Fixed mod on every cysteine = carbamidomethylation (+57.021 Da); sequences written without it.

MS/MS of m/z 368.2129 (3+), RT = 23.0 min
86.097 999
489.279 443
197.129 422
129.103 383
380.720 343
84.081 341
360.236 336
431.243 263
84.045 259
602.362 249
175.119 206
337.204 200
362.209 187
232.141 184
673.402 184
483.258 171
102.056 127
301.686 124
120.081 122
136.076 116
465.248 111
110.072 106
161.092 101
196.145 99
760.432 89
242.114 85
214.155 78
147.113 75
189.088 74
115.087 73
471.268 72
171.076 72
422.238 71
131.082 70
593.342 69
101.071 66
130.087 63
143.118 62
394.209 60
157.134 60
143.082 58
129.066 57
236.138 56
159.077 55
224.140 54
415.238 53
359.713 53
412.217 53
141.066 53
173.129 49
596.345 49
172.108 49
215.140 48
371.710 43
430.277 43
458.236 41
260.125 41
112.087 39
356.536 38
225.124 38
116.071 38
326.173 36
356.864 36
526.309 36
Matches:
#1 QLTSALEKGR (99%)
Calculated mass: 1101.6142 Da | Mass error: +2.4 ppm | Observed mass: 1101.617 Da | Order not fixed by the main ion series: Q1-L2
Ions assigned:
86.097 999 imm(L/I)
489.279 443 y(4)
197.129 422 internal LT-18
129.103 383 unassigned
380.720 343 y(7)^2
84.081 341 imm(K-17)
360.236 336 y(3)
431.243 263 y(8)^2
84.045 259 imm(E-18)
602.362 249 y(5)
175.119 206 y(1)
337.204 200 y(6)^2
362.209 187 p-18^3
232.141 184 y(2)
673.402 184 y(6)
483.258 171 b(5)-18
102.056 127 imm(E)
301.686 124 y(5)^2
120.081 122 unassigned
136.076 116 unassigned
465.248 111 unassigned
110.072 106 unassigned
161.092 101 internal TS-28
196.145 99 unassigned
760.432 89 y(7)
242.114 85 internal TSA-18
214.155 78 a(2)
147.113 75 unassigned
189.088 74 internal TS
115.087 73 unassigned
471.268 72 y(4)-18
171.076 72 internal TS-18
422.238 71 y(8)-18^2
131.082 70 internal SA-28
593.342 69 unassigned
101.071 66 a(1)
130.087 63 unassigned
143.118 62 unassigned
394.209 60 unassigned
157.134 60 unassigned
143.082 58 unassigned
129.066 57 unassigned
236.138 56 y(4)-18^2
159.077 55 internal SA
224.140 54 b(2)-18
415.238 53 unassigned
359.713 53 unassigned
412.217 53 b(4)-18
141.066 53 internal SA-18
173.129 49 unassigned
596.345 49 b(6)-18
172.108 49 y(3)-17^2
215.140 48 internal LT
371.710 43 y(7)-18^2
430.277 43 unassigned
458.236 41 unassigned
260.125 41 internal TSA
112.087 39 imm(R-17)
356.536 38 unassigned
225.124 38 b(2)-17
116.071 38 unassigned
326.173 36 b(3)-17
356.864 36 unassigned
526.309 36 unassigned

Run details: The sample analysed here came from Burkholderia sp. H5.7(2011). Recorded for this sample: strain: SRS-46; genome: SAMN08567954; material: cells; treatment: uranyl nitrate; dose: 1000 µM uranium; time: 1 day; medium: 4 M medium with 0.04% yeast extract. Protein digestion was performed with trypsin. These spectra were measured on Q Exactive.